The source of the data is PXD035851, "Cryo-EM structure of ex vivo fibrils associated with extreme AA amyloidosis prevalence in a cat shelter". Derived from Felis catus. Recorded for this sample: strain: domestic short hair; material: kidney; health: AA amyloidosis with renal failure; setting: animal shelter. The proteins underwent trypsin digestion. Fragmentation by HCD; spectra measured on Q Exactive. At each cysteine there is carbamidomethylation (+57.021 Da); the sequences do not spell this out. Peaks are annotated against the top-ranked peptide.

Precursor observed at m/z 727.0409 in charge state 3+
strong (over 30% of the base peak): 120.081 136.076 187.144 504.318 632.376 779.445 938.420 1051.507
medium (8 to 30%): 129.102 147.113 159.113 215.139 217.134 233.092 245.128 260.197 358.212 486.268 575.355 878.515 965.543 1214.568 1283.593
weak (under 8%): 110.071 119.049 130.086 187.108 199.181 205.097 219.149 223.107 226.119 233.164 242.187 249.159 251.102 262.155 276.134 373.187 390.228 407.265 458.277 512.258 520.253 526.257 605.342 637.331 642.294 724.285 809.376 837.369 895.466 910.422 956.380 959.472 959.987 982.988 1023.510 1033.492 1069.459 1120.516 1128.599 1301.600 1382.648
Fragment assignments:
* 110.07 = imm H
* 120.08 = imm F
* 129.10 = y1-18
* 130.09 = y1-17
* 136.08 = imm Y
* 147.11 = y1
* 159.11 = internal SV-28
* 187.11 = internal SV
* 187.14 = a2
* 205.10 = internal FG
* 215.14 = b2
* 217.13 = internal PF-28
* 223.11 = internal YS-28
* 226.12 = internal GAP
* 233.09 = internal YS-18
* 242.19 = y2-18
* 245.13 = internal PF
* 251.10 = internal YS
* 260.20 = y2
* 276.13 = internal FGA
* 358.21 = internal PFL
* 373.19 = internal FGAP
* 390.23 = y7^2
* 407.27 = y3
* 504.32 = y4
* 526.26 = b10^2
* 575.36 = y5
* 632.38 = y6
* 637.33 = b6
* 642.29 = b12-18^2
* 779.45 = y7
* 809.38 = b8
* 878.52 = y8
* 910.42 = a9
* 938.42 = b9
* 965.54 = y9
* 982.99 = y18^2
* 1023.51 = a10
* 1033.49 = b10-18
* 1051.51 = b10
* 1128.60 = y10
* 1214.57 = b11
* 1283.59 = b12-18
* 1301.60 = b12
* 1382.65 = b13-18
Peptide call: TLIGDHGDELYSVFGAPFLK (near certain)
Chemical formula: C102H151N23O30
Calculated mass: 2178.0997 Da
Observed mass: 2178.101 Da
Stretches of unproven order: T1-L2, I3-H6, G7-D8